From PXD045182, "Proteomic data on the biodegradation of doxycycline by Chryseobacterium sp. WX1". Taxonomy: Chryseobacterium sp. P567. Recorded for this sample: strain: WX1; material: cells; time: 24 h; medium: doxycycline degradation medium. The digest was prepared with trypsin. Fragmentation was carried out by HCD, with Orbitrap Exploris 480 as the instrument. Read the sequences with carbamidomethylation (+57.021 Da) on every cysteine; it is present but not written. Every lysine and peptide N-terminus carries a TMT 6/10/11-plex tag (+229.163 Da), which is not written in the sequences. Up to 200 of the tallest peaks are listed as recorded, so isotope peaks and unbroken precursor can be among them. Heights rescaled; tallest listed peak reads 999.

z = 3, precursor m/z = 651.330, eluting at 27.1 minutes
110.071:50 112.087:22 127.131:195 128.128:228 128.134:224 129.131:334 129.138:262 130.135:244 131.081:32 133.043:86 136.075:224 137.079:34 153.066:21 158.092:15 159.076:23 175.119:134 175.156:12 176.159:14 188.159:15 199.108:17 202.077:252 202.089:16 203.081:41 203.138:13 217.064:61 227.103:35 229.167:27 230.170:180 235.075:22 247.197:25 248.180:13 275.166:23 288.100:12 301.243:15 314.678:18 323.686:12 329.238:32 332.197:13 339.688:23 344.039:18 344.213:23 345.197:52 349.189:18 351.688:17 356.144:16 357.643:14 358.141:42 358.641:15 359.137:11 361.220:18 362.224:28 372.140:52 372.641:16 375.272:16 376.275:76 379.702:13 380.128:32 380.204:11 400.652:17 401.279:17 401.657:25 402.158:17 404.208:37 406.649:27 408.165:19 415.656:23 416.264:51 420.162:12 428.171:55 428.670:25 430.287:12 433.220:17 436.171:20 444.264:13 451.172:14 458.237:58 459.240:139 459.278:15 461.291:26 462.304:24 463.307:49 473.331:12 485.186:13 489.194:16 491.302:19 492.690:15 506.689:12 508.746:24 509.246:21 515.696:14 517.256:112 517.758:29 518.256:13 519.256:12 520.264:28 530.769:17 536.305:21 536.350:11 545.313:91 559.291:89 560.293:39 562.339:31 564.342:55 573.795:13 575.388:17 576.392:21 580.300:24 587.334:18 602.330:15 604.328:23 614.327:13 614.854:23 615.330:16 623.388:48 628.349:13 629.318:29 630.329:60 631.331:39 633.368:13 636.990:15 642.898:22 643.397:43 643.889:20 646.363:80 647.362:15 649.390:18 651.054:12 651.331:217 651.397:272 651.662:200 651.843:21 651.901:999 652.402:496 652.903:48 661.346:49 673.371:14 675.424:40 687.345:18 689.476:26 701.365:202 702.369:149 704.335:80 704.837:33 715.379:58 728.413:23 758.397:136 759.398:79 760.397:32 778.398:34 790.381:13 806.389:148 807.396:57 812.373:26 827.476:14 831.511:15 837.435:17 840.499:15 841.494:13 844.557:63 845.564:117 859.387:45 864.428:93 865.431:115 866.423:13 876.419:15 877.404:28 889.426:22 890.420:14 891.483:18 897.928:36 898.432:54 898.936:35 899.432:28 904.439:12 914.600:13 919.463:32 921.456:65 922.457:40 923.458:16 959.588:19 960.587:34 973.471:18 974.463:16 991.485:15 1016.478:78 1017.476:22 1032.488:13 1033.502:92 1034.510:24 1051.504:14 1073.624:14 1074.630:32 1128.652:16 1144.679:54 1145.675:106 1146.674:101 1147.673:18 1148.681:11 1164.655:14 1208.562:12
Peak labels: 112.087 (Imm-R-NH3); 127.131 (reporter ion); 128.128 (reporter ion); 128.134 (reporter ion); 129.131 (reporter ion); 129.138 (reporter ion); 130.135 (reporter ion); 133.043 (Imm-C(cam)); 158.092 (y1-NH3); 175.119 (y1); 230.170 (intact tag); 275.166 (y4++); 301.243 (a1); 329.238 (b1); 339.688 (y5++); 356.144 (internal PEE); 404.208 (y6++); 430.287 (b2); 485.186 (internal PEEE); 508.746 (y8-NH3++); 509.246 (y8-NH3++ isotope); 517.256 (y8++); 517.758 (y8++ isotope); 518.256 (y8++ 2nd isotope); 545.313 (b3); 573.795 (y9++); 628.349 (b4-H2O); 646.363 (b4); 647.362 (b4 isotope); 651.331 (precursor+++); 651.662 (precursor+++ isotope); 661.346 (y5-NH3); 704.335 (y11++); 704.837 (y11++ isotope); 778.398 (a5); 790.381 (y6-NH3); 806.389 (b5); 807.396 (b5 isotope); 812.373 (y13++); 889.426 (b13++); 1016.478 (y8-NH3); 1017.476 (y8-NH3 isotope); 1033.502 (y8); 1034.510 (y8 isotope)
Likeliest peptide: VTDTCIPEEEAFRR
Chance of being right: 0.99
Calculated monoisotopic mass: 1950.9672 Da | Intensity explained: 34% | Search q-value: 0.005